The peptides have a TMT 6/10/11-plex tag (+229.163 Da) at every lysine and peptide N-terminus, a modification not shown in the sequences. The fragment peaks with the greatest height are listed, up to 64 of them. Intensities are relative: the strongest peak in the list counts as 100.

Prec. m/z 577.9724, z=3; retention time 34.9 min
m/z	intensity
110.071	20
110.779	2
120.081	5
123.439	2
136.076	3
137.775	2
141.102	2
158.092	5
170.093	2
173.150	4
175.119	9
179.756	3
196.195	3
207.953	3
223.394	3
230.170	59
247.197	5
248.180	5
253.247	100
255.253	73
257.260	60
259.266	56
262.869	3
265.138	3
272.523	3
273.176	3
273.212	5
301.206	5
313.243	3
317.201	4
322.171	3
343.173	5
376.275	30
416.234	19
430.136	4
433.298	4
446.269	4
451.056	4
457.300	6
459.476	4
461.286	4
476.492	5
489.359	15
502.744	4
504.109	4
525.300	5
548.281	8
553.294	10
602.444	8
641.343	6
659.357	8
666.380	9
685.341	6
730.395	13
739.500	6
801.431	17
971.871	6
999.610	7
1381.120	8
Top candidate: QVDSAAVFHNASTR (confidence 0.99)
Modifications: only the fixed ones | Chemical formula: C71[13C]4H119N22[15N]O24 | Monoisotopic mass: 1730.8903 Da | Cleavages seen: 7 of 13 | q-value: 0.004
What each peak is: 110.07: H immonium, 120.08: F immonium, 158.09: y1-NH3, 175.12: y1, 230.17: tag ion, 343.17: y6++, 457.30: b2, 548.28: y5, 641.34: b4-H2O, 659.36: b4, 685.34: y6, 730.40: b5, 801.43: b6

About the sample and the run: The sample analysed here came from Lathyrus oleraceus subsp. oleraceus. The sample: material: seed protein isolate. Protease used: trypsin. Spectrometer: Q Exactive.